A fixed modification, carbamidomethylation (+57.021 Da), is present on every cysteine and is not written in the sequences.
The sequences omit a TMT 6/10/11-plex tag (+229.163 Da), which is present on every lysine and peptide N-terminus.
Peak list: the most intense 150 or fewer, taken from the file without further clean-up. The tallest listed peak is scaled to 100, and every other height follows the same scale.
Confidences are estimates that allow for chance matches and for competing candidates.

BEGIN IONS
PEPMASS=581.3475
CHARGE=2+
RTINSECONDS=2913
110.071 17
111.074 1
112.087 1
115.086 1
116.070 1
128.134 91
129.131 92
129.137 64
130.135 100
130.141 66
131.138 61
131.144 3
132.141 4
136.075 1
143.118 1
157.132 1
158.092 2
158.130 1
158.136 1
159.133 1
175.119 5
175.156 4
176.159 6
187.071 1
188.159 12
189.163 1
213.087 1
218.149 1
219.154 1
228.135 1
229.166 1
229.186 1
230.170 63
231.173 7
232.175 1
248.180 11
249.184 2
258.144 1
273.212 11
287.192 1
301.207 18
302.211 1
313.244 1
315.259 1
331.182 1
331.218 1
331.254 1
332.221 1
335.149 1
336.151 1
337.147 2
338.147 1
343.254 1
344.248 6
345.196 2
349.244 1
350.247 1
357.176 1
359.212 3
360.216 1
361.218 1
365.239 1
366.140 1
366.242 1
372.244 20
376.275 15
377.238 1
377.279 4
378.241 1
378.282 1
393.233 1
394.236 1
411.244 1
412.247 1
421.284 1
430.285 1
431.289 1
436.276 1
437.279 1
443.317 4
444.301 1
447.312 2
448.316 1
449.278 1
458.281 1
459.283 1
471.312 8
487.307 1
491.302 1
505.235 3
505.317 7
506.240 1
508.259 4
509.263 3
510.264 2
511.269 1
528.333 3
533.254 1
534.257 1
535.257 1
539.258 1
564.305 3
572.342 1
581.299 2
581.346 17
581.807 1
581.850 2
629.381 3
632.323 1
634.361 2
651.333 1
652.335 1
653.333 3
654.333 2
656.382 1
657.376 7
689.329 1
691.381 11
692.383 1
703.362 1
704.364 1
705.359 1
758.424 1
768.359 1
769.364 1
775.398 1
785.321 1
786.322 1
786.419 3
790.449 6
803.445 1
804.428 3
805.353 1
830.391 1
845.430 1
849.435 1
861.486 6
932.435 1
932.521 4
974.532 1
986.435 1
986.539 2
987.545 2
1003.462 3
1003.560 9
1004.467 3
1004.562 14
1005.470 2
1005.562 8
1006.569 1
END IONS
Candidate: AAVGEEK
Est. probability: 0.99
Also possible: n/a
Modified residues: only the fixed ones | Formula: C45[13C]8H90N10[15N]2O16 | Calculated mass: 1160.6807 Da | Bonds covered: 6 of 6 | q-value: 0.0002 | Organism: Homo sapiens | Measured neutral mass: 1160.680 Da
Peak annotations: 128.13 = tag reporter, 129.13 = tag reporter, 129.14 = tag reporter, 130.14 = tag reporter, 130.14 = tag reporter, 131.14 = tag reporter, 131.14 = tag reporter, 132.14 = tag reporter 13C, 228.14 = internal-AVG, 230.17 = whole tag, 231.17 = whole tag 13C, 232.18 = whole tag 13C2, 273.21 = a_1, 301.21 = b_1, 302.21 = b_1 13C, 344.25 = a_2, 357.18 = internal-AVGE, 372.24 = b_2, 376.28 = y_1, 377.28 = y_1 13C, 378.28 = y_1 13C2, 443.32 = a_3, 471.31 = b_3, 487.31 = y_2-H2O, 505.32 = y_2, 528.33 = b_4, 572.34 = precursor-H2O++, 581.35 = precursor++, 581.85 = precursor++ 13C, 629.38 = a_5, 634.36 = y_3, 657.38 = b_5, 691.38 = y_4, 692.38 = y_4 13C, 758.42 = a_6, 786.42 = b_6, 790.45 = y_5, 861.49 = y_6

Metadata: The sample comes from Homo sapiens. Proteins were proteolysed with trypsin. Instrument for these spectra: Q Exactive.